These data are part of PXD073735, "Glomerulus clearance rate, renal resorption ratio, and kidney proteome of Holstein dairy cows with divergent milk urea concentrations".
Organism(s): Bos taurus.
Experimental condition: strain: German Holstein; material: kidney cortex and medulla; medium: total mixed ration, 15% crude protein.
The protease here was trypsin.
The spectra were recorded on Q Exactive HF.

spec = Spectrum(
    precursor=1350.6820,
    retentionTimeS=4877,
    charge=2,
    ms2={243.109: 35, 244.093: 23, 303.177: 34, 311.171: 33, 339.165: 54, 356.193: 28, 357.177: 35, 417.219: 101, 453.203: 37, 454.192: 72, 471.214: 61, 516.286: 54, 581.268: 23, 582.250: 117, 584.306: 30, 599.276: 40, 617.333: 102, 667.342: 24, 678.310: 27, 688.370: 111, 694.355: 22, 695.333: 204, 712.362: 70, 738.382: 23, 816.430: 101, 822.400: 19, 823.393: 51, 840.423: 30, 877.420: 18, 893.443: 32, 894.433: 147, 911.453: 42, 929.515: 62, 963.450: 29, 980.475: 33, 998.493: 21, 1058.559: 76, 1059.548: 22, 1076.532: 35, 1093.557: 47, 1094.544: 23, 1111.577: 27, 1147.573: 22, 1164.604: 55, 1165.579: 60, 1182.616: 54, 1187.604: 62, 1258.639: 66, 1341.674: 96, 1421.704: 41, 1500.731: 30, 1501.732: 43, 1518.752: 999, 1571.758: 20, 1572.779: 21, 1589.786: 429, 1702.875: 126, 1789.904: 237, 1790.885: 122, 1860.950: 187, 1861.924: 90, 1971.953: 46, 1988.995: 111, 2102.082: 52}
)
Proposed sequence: QNLDQLQASLAPYAEELQATVNQR
Certainty: 99%
Other possibilities: nothing close
PTMs: none
Formula: C115H186N34O41
Precursor error: -0.7 ppm
Intensity explained: 91%
Backbone bonds with an ion: 21 of 23
Stretches of unproven order: Q1-N2, Q23-R24
Fragment annotation:
b2: 243.109
int DQ: 244.093
y2: 303.177
b3-NH3: 339.165
b3: 356.193
int LDQ: 357.177
y3: 417.219
b4-H2O: 453.203
b4-NH3: 454.192
b4: 471.214
y4: 516.286
b5-H2O: 581.268
b5-NH3: 582.250
b5: 599.276
y5: 617.333
y6: 688.370
b6-H2O: 694.355
b6-NH3: 695.333
b6: 712.362
y7: 816.430
b7-H2O: 822.400
b7-NH3: 823.393
b7: 840.423
b8-H2O: 893.443
b8-NH3: 894.433
b8: 911.453
y8: 929.515
b9-H2O: 980.475
b9: 998.493
y9: 1058.559
b10-H2O: 1093.557
b10-NH3: 1094.544
b10: 1111.577
b11-H2O: 1164.604
b11-NH3: 1165.579
b11: 1182.616
y10: 1187.604
y11: 1258.639
p-H2O++: 1341.674
y12: 1421.704
y13-H2O: 1500.731
y13-NH3: 1501.732
y13: 1518.752
y14-H2O: 1571.758
y14-NH3: 1572.779
y14: 1589.786
y15: 1702.875
y16: 1789.904
y17: 1860.950
y18-NH3: 1971.953
y18: 1988.995
y19: 2102.082